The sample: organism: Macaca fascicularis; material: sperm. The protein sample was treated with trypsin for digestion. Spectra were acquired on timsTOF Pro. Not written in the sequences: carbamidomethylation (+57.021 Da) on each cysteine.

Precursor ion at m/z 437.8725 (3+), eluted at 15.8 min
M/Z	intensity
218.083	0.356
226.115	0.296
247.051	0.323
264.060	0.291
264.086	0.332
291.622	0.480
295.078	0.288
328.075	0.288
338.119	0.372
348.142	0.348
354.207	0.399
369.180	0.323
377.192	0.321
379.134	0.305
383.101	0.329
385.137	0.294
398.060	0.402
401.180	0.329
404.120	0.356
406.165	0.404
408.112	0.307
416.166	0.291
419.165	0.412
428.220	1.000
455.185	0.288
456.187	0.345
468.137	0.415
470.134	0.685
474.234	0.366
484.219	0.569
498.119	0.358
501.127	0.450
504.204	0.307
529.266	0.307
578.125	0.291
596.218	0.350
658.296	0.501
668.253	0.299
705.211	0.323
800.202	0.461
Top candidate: TYEIFETSHGK, probability 60%
Fragment assignments:
y4	428.220
y5	529.266